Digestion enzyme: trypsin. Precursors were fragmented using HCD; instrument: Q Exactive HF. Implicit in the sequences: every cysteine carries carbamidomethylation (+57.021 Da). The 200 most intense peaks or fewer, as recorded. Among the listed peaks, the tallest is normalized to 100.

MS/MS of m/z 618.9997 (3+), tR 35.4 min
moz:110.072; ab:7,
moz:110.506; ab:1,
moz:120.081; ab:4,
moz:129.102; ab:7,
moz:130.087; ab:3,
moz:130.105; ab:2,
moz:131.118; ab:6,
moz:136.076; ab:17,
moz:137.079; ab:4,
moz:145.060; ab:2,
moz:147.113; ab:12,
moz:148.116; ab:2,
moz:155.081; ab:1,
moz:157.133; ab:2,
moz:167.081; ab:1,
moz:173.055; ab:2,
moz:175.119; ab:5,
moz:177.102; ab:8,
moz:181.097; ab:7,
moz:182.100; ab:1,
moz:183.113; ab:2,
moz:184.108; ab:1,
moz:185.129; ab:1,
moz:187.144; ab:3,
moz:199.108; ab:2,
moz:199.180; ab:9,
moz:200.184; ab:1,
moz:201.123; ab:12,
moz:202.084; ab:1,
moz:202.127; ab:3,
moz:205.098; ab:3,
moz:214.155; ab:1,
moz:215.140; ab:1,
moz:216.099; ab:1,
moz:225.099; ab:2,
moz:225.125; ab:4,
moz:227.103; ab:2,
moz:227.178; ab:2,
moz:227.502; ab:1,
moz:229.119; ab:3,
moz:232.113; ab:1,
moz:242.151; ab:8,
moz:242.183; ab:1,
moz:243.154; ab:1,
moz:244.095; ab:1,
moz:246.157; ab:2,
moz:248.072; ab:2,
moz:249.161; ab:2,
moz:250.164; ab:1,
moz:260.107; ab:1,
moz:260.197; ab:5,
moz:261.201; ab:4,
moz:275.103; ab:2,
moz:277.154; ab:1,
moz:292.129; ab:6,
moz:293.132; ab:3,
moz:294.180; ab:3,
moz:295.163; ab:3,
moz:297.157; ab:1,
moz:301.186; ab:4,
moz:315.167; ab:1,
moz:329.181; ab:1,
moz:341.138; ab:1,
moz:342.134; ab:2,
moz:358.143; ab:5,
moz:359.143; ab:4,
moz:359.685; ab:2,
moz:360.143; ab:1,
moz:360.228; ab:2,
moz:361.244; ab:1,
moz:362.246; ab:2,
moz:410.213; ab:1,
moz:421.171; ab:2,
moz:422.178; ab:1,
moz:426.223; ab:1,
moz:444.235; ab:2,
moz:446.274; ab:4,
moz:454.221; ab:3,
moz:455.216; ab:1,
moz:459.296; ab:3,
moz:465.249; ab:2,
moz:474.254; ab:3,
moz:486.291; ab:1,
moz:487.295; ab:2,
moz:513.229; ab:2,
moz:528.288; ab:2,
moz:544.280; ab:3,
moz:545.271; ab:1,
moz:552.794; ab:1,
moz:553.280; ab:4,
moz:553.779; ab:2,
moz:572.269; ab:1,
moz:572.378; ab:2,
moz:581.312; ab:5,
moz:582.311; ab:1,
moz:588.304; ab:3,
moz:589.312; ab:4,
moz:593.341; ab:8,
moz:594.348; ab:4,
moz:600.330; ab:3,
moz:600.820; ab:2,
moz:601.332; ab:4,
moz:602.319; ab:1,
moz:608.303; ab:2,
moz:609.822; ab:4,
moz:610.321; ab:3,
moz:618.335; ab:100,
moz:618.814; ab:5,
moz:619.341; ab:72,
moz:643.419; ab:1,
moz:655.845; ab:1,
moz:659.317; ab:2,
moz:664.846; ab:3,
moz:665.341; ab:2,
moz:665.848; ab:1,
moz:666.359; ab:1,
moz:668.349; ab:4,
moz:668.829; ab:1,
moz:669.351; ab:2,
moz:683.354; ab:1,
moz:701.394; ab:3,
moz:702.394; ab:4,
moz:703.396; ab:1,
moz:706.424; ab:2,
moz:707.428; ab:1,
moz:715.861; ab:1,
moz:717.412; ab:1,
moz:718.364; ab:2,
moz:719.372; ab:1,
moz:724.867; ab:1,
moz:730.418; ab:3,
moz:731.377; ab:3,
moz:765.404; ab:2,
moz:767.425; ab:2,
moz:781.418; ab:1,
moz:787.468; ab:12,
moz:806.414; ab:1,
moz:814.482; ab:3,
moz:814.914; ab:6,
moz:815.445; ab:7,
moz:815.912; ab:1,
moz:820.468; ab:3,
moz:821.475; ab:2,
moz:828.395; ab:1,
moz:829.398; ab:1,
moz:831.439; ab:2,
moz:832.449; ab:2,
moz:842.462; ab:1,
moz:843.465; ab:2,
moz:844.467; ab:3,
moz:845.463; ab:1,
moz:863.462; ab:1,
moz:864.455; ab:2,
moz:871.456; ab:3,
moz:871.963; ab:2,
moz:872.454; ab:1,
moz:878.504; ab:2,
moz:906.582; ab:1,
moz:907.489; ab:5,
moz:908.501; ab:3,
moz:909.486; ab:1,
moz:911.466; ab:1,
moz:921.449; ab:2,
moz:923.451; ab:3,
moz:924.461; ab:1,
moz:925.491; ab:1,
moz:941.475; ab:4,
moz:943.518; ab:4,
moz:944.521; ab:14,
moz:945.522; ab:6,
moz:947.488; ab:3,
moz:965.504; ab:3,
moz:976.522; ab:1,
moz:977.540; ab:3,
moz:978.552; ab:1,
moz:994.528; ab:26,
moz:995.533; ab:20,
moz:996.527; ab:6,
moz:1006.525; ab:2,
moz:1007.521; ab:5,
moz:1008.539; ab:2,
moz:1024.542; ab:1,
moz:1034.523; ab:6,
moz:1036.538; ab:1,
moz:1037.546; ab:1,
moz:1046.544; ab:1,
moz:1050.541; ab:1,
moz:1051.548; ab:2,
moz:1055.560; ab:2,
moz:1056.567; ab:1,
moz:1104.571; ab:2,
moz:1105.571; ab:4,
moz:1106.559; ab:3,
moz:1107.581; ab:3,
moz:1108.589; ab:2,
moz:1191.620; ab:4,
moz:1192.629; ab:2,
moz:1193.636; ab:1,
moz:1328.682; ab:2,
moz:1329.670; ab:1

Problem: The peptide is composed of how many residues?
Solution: It has 18 residues.

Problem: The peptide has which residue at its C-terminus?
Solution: Lysine, written K.

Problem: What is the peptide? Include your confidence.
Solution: ILGSGVHSSSVLHGMVFK 99%

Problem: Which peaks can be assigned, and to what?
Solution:
imm(H): 110.072
imm(F): 120.081
y1-H2O: 129.102
y1-NH3: 130.087
y1-H2O M+1: 130.105
y1: 147.113
y1 M+1: 148.116
a2: 199.180
a2 M+1: 200.184
b2: 227.178
y2-NH3: 277.154
y2: 294.180
y6^2+: 359.685
y10-NH3^2+: 544.280
y10^2+: 552.794
y5: 581.312
y5 M+1: 582.311
y12-H2O^2+: 655.845
y12^2+: 664.846
b14^2+: 666.359
y6: 718.364
y6 M+1: 719.372
b16^2+: 781.418
y16-NH3^2+: 806.414
y16^2+: 814.914
y7: 831.439
y17^2+: 871.456
y17^2+ M+1: 871.963
b11-H2O: 1006.525
b11: 1024.542
y10: 1104.571
y11: 1191.620
y11 M+1: 1192.629
y11 M+2: 1193.636
y12: 1328.682
Likely interfering peptide: GFSCGSAIVGGVK, charge 2, m/z 619.81; its peaks: b2 205.098, b3 292.129, y5 459.296, y6 572.378, y9 787.468, y11 1034.523